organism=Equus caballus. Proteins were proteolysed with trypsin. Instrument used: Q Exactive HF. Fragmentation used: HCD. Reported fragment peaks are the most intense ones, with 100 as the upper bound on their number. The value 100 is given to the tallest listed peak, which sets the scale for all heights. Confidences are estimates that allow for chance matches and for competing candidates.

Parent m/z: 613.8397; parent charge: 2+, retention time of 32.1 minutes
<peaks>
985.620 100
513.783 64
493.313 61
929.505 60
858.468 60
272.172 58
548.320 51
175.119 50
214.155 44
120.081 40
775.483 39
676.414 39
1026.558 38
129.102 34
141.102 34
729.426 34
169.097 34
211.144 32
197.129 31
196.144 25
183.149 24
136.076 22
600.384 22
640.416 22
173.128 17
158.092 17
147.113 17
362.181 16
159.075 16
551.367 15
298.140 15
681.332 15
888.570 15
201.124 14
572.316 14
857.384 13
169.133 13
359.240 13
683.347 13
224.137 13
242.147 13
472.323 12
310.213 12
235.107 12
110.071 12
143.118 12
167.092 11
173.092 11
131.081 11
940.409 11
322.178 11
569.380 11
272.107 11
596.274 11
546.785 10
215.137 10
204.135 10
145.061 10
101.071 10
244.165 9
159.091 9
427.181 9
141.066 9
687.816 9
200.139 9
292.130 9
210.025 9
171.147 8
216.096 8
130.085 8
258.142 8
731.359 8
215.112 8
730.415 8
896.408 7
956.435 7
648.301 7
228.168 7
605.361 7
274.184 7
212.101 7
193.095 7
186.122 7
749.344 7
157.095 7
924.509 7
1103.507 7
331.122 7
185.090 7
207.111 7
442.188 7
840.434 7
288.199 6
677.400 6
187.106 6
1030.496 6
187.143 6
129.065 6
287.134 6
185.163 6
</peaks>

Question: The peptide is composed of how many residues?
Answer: Length: 11 residues.

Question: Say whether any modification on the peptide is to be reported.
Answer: Modifications to report: none.

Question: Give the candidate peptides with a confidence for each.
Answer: LSPAEEQLALR
Confidence: 99%

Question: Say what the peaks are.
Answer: 101.071 -> imm(Q); 158.092 -> y1-NH3; 173.128 -> a2; 175.119 -> y1; 201.124 -> b2; 298.140 -> int. PAE; 359.240 -> y3; 427.181 -> int. PAEE; 472.323 -> y4; 513.783 -> y9(2+); 600.384 -> y5; 729.426 -> y6; 858.468 -> y7; 929.505 -> y8; 1026.558 -> y9
Probably mixed in: QLPLVKPYLR/2 at m/z 613.88, with 548.320 -> y4; 676.414 -> y5; 775.483 -> y6; 888.570 -> y7; 985.620 -> y8